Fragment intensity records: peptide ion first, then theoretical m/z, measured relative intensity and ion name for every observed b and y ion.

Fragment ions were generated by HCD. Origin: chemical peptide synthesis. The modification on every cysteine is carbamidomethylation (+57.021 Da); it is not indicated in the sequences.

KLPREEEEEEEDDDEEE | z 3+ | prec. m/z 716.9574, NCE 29
148.0604:100 (y1)
242.1863:11 (b2)
277.1030:18 (y2)
441.7376:2 (b7^2)
506.2589:5 (b8^2)
570.7802:13 (b9^2)
635.3015:22 (b10^2)
699.8228:21 (b11^2)
753.4254:4 (b6)
757.3363:23 (b12^2)
814.8497:35 (b13^2)
872.3632:90 (b14^2)
882.4680:4 (b7)
936.8845:62 (b15^2)
1001.4058:27 (b16^2)
1011.5106:8 (b8)
1140.5531:8 (b9)
1269.5957:5 (b10)

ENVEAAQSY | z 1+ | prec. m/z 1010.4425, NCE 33
182.0812:30 (y1)
244.0928:100 (b2)
269.1132:14 (y2)
343.1612:77 (b3)
397.1718:31 (y3)
468.2089:17 (y4)
472.2038:41 (b4)
543.2409:49 (b5)
614.2780:43 (b6)
668.2886:3 (y6)
742.3366:9 (b7)
829.3687:5 (b8)

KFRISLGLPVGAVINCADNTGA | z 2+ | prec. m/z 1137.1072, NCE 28
248.1241:5 (y3)
362.1670:5 (y4)
432.2718:14 (b3)
477.1940:4 (y5)
545.3558:12 (b4)
669.9164:5 (b13^2)
708.2617:13 (y7)
745.4719:19 (b6)
783.4799:5 (b15^2)
802.4934:12 (b7)
822.3047:28 (y8)
863.4952:7 (b16^2)
899.0138:13 (b17^2)
915.5775:100 (b8)
935.3887:16 (y9)
956.5273:87 (b18^2)
1012.6302:5 (b9)
1013.5488:35 (b19^2)
1064.0726:50 (b20^2)
1092.5834:22 (b21^2)
1111.6986:34 (b10)
1162.5157:10 (y12)
1168.7201:9 (b11)
1239.7572:14 (b12)
1338.8256:16 (b13)
1358.6368:20 (y14)
1451.9097:19 (b14)

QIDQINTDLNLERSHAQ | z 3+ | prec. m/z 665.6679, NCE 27
147.0764:89 (y1)
218.1135:19 (y2)
242.1499:19 (b2)
355.1725:4 (y3)
357.1768:31 (b3)
420.7198:4 (y7^2)
477.7412:7 (y8^2)
485.2354:3 (b4)
534.2833:16 (y9^2)
591.7968:12 (y10^2)
598.3195:11 (b5)
642.3206:37 (y11^2)
727.3482:11 (y6)
755.8840:73 (y13^2)
819.9133:17 (y14^2)
820.9156:3 (b14^2)
840.4323:12 (y7)
877.4268:100 (y15^2)
889.4450:8 (b15^2)
924.9636:4 (b16^2)
933.9689:9 (y16^2)
954.4752:16 (y8)
1067.5592:7 (y9)
1182.5862:5 (y10)
1283.6339:3 (y11)
1397.6768:4 (y12)

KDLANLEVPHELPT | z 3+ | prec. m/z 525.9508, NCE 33
120.0655:4 (y1)
217.1183:84 (y2)
244.1292:8 (b2)
271.6503:2 (b5^2)
328.1923:3 (b6^2)
330.2024:1 (y3)
357.2133:9 (b3)
392.7136:4 (b7^2)
428.2504:11 (b4)
442.2478:2 (b8^2)
459.2449:3 (y4)
490.7742:1 (b9^2)
542.2933:29 (b5)
559.3036:44 (b10^2)
596.3038:4 (y5)
610.3195:11 (y11^2)
623.8250:100 (b11^2)
655.3774:27 (b6)
666.8615:7 (y12^2)
680.3670:30 (b12^2)
693.3566:18 (y6)
784.4199:27 (b7)
792.4250:7 (y7)
883.4883:18 (b8)
921.4677:1 (y8)
980.5411:3 (b9)

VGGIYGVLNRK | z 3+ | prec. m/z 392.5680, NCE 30
147.1128:2 (y1)
157.0972:12 (b2)
214.1186:4 (b3)
265.6741:4 (y4^2)
303.2139:4 (y2)
315.2083:8 (y5^2)
327.2027:2 (b4)
343.7190:15 (y6^2)
417.2568:24 (y3)
425.2507:69 (y7^2)
481.7927:7 (y8^2)
510.3035:10 (y9^2)
530.3409:55 (y4)
538.8142:40 (y10^2)
547.2875:4 (b6)
629.4093:19 (y5)
686.4308:100 (y6)
849.4941:61 (y7)

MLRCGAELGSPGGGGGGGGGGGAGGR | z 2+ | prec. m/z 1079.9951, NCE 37
175.1190:29 (y1)
245.1318:7 (b2)
289.1619:14 (y3)
401.2329:36 (b3)
474.2419:7 (y6)
588.2849:7 (y8)
645.3063:14 (y9)
702.3278:7 (y10)
759.3492:7 (y11)
816.3707:7 (y12)
818.3647:43 (b7)
930.4136:7 (y14)
931.4488:21 (b8)
957.9328:7 (y24^2)
987.4351:7 (y15)
988.4703:21 (b9)
1075.5023:36 (b10)
1084.4879:100 (y16)
1171.5199:14 (y17)
1228.5414:57 (y18)
1286.5980:7 (b13)
1341.6254:36 (y19)
1343.6195:7 (b14)
1457.6624:7 (b16)
1470.6680:14 (y20)
1598.7266:14 (y22)
1758.7572:14 (y23)

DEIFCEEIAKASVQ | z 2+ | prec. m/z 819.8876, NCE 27
147.0764:100 (y1)
245.0768:95 (b2)
246.1448:39 (y2)
333.1768:7 (y3)
358.1609:82 (b3)
404.2140:11 (y4)
505.2293:19 (b4)
532.3090:48 (y5)
567.7766:9 (y10^2)
603.3461:58 (y6)
618.2843:4 (b10^2)
641.3108:18 (y11^2)
653.8029:4 (b11^2)
665.2599:9 (b5)
697.3188:4 (b12^2)
697.8528:4 (y12^2)
716.4301:28 (y7)
794.3026:9 (b6)
845.4727:27 (y8)
923.3452:18 (b7)
974.5153:30 (y9)
1036.4292:16 (b8)
1107.4663:11 (b9)
1134.5459:37 (y10)
1281.6144:23 (y11)
1306.5984:7 (b11)
1393.6304:8 (b12)
1492.6989:3 (b13)

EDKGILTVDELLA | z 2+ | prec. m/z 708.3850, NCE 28
203.1390:74 (y2)
245.0768:17 (b2)
316.2231:5 (y3)
373.1718:3 (b3)
428.7424:2 (b8^2)
430.1932:2 (b4)
445.2657:1 (y4)
486.2558:15 (b9^2)
543.2773:20 (b5)
550.7772:75 (b10^2)
560.2926:2 (y5)
607.3192:36 (b11^2)
656.3614:27 (b6)
659.3610:3 (y6)
663.8612:8 (b12^2)
757.4091:9 (b7)
760.4087:5 (y7)
856.4775:18 (b8)
873.4928:2 (y8)
971.5044:15 (b9)
1100.5470:94 (b10)
1213.6311:100 (b11)